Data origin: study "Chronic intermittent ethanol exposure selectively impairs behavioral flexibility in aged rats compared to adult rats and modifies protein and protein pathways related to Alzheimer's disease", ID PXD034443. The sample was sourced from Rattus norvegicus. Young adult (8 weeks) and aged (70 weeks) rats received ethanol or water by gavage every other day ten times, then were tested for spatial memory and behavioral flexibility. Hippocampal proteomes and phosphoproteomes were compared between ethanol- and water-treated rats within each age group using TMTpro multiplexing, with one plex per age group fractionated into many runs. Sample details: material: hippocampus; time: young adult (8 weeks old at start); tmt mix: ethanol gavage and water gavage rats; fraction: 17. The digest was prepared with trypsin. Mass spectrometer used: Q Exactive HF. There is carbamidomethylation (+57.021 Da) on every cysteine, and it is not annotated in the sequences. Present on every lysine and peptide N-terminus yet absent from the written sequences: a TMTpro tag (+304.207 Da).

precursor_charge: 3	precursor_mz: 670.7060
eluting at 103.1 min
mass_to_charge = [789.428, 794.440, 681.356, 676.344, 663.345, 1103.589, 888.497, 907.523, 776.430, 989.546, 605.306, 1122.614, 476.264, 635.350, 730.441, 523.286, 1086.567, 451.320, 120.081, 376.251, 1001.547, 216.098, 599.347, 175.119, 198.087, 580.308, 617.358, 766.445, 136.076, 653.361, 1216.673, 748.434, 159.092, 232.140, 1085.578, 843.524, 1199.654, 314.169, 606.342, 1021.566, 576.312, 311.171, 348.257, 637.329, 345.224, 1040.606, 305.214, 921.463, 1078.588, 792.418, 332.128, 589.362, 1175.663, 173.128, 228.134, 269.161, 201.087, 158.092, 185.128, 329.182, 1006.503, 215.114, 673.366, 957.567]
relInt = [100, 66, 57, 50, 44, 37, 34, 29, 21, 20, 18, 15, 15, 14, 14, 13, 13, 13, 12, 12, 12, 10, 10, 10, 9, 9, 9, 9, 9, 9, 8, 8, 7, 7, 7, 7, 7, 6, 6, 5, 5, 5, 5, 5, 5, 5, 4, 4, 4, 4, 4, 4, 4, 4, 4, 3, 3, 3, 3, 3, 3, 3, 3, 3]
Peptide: AM(ox)GTLLNTVIAEMIGR (confident)
PTMs: oxidation on M2
Chemical formula: C80[13C]7H153N21[15N]2O26S2
Cleavages seen: 15 of 15
Protein match: Centromere/kinetochore protein zw10 homolog (Zw10, Q4V8C2)
Location: 650-665
Neutral mass: 2009.096 Da
Fragment assignments: {"175.119": "y(1)", "232.140": "y(2)", "345.224": "y(3)", "476.264": "y(4)", "605.306": "y(5)", "676.344": "y(6)", "789.428": "y(7)", "888.497": "y(8)", "989.546": "y(9)", "1103.589": "y(10)", "1216.673": "y(11)", "376.251": "b(1)", "523.286": "b(2)", "580.308": "b(3)", "681.356": "b(4)", "794.440": "b(5)", "907.523": "b(6)", "1021.566": "b(7)", "1122.614": "b(8)", "158.092": "y(1)-NH3", "215.114": "y(2)-NH3", "1085.578": "y(10)-H2O", "1086.567": "y(10)-NH3", "1199.654": "y(11)-NH3", "617.358": "b(4)-CH4SO", "663.345": "b(4)-H2O", "730.441": "b(5)-CH4SO", "776.430": "b(5)-H2O", "843.524": "b(6)-CH4SO", "957.567": "b(7)-CH4SO", "348.257": "a(1)", "653.361": "a(4)", "766.445": "a(5)", "185.128": "int(IA)", "198.087": "int(NT-H2O)", "201.087": "int(AE)", "216.098": "int(NT)", "228.134": "int(LN)", "311.171": "int(LNT-H2O)", "314.169": "int(IAE)", "329.182": "int(LNT)", "332.128": "int(AEM)", "305.214": "whole tag"}